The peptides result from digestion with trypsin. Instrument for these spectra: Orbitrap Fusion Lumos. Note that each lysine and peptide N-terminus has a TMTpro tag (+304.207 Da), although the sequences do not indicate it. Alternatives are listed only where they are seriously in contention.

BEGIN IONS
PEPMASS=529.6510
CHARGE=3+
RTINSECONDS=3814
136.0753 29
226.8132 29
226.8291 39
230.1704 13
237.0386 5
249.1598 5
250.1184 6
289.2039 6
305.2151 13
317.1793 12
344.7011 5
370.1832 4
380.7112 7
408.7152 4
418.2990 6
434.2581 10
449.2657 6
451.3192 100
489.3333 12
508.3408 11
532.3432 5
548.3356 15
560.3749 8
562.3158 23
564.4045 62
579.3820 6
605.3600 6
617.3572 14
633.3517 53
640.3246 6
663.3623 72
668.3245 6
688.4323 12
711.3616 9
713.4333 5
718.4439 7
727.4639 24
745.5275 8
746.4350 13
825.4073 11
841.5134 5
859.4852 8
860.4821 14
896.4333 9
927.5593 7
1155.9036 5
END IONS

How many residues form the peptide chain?
8 residues long.

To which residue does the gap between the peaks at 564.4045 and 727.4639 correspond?
They sit 163.0594 apart, and that matches tyrosine (Y) (residue mass 163.0633).

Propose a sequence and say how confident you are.
1) EQAINYLK: 99%

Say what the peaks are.
y1 451.3192; y2 564.4045; b3 633.3517; immonium Y 136.0753; y3 727.4639; b2 562.3158; b5 860.4821; b4 746.4350; whole tag 305.2151; b1 434.2581; a4 718.4439; a3 605.3600; y4 841.5134

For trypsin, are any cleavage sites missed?
None present.

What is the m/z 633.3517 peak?
m/z 633.3517 = b3; the first 3 residues (EQA), charge 1+.

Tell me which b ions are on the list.
b1, b2, b3, b4 and b5.

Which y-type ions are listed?
y1, y2, y3 and y4.